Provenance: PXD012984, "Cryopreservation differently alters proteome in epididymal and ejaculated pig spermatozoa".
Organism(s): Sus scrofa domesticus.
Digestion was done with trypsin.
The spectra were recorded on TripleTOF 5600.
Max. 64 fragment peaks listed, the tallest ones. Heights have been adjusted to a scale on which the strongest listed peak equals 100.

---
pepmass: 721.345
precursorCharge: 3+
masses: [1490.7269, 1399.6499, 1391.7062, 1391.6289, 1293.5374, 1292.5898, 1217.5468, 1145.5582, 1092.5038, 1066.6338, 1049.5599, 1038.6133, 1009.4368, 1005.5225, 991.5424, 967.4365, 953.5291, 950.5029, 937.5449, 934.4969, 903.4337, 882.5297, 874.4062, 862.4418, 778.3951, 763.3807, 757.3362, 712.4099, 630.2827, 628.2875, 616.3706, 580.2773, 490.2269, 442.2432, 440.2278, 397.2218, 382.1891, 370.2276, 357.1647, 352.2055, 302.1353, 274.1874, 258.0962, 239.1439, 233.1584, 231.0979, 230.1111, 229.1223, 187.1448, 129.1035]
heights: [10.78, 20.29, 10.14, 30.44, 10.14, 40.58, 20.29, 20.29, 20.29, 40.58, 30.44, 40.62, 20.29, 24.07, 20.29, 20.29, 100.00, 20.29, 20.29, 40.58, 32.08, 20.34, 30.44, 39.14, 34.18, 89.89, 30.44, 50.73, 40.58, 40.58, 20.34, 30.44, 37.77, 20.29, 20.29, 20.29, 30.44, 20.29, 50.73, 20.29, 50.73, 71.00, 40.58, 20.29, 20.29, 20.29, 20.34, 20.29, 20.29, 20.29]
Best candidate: TEAIPC[Carbamidomethyl]VVGDEEVWTSDVR
Certainty: very likely
Other possibilities: none
Mods: carbamidomethylation on C6 | Formula: C92H144N24O34S | Monoisotopic mass: 2160.9997 Da | Bond coverage: 9 of 18 | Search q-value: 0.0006 | Neutral mass: 2161.013 Da | Order taken from the database: T1-E2, P5-C6, G9-E12, W14-D17, V18-R19
Peak annotations: y4-17^2+ at 230.1111 | b2 at 231.0979 | y2 at 274.1874 | b3 at 302.1353 | y6^2+ at 382.1891 | y6 at 763.3807 | y7 at 862.4418 | y15^2+ at 874.4062 | y10-18 at 1217.5468 | y11 at 1292.5898 | y12 at 1391.6289 | b13 at 1399.6499 | y13 at 1490.7269